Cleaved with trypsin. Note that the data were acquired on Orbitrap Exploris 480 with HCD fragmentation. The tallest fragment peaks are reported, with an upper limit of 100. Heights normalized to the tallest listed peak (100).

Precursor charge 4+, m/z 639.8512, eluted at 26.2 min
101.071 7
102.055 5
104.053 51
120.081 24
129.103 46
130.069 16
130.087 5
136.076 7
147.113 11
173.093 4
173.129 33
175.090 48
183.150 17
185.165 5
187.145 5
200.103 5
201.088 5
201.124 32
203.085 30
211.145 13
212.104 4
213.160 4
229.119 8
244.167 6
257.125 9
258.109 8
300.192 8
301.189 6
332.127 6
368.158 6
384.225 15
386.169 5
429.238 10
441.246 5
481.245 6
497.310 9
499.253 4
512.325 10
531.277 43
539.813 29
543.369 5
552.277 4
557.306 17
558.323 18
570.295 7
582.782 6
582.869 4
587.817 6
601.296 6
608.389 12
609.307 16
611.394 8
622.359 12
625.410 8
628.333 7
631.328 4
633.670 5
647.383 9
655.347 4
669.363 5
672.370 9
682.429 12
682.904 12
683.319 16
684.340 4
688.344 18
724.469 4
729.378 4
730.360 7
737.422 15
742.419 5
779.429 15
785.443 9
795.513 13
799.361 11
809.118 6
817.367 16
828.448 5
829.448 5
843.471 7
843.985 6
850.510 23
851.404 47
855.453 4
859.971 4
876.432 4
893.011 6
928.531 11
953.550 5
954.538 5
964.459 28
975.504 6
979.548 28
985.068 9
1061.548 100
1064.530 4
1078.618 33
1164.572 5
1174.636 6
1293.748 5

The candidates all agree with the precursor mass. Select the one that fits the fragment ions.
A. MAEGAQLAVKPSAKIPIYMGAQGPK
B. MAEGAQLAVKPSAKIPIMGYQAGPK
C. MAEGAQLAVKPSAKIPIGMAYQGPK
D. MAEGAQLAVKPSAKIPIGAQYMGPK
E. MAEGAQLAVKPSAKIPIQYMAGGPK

A
Totals of matched b and y ions: 21 for A, 18 for B, 19 for C, 18 for D and 19 for E.

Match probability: 99%
Peak identities:
m/z 101.071: Q immonium
m/z 102.055: E immonium
m/z 104.053: M immonium
m/z 129.103: y1-H2O
m/z 130.087: y1-NH3
m/z 136.076: Y immonium
m/z 147.113: y1
m/z 175.090: a2
m/z 203.085: b2
m/z 244.167: y2
m/z 257.125: int(GAQ)
m/z 258.109: int(AEG)
m/z 301.189: y3
m/z 332.127: b3
m/z 384.225: int(AQLA)
m/z 386.169: int(EGAQ)
m/z 429.238: y4
m/z 497.310: int(PSAKI)
m/z 531.277: y10(2+)
m/z 557.306: y6
m/z 587.817: y11(2+)
m/z 683.319: b7-H2O
m/z 688.344: y7
m/z 742.419: y22(3+)
m/z 779.429: y15(2+)
m/z 785.443: y23(3+)
m/z 809.118: y24(3+)
m/z 843.471: y16(2+)
m/z 851.404: y8
m/z 893.011: y17(2+)
m/z 928.531: y18(2+)
m/z 985.068: y19(2+)
m/z 1061.548: y10
m/z 1174.636: y11